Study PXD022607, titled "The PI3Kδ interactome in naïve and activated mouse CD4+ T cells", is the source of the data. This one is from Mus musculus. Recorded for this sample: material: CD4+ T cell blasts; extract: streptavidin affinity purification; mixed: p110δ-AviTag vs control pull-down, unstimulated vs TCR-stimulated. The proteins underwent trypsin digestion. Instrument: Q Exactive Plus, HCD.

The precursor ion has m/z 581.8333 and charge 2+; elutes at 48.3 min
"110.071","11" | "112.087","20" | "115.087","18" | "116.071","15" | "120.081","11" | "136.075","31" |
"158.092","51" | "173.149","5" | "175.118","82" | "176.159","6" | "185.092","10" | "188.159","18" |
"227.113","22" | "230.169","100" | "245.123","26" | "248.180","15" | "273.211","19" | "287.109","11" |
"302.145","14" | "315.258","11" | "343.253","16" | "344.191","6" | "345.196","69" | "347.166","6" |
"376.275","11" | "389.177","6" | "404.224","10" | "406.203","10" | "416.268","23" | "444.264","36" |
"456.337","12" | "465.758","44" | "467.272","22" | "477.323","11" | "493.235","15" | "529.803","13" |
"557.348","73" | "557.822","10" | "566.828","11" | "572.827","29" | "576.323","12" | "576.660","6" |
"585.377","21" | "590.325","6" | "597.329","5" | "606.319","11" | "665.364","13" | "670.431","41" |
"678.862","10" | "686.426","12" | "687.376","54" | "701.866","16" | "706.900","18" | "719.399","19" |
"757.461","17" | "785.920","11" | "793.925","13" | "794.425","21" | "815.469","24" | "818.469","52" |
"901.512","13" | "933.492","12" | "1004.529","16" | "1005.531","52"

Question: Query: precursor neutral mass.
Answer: The m/z less the proton mass (1.00728), all multiplied by 2, is 1161.652 Da.

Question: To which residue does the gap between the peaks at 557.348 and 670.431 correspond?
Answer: Observed 113.083, residue mass 113.084, matched to leucine or isoleucine (L/I).

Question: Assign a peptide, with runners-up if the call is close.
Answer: [TMT6plex]-DVLLSSGSR
Estimated confidence: high, 99%

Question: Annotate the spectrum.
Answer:
  175.118 y1
  406.203 y4
  493.235 y5
  606.319 y6
  719.399 y7
  818.469 y8
  345.196 b1
  444.264 b2
  557.348 b3
  670.431 b4
  757.461 b5
  901.512 b7
  158.092 y1-NH3
  245.123 y2-NH3
  302.145 y3-NH3
  389.177 y4-NH3
  416.268 a2
  572.827 parent-H2O²⁺
  112.087 imm. R-NH3
  230.169 whole tag

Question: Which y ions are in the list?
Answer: y1, y4, y5, y6, y7 and y8.

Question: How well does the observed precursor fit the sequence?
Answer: m/z calculated: 581.8351. Resulting error: -3.1 ppm.

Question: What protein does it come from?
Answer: Zinc finger protein 281 (Znf281, Q99LI5), residues 193 to 201.

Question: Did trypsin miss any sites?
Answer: None were missed.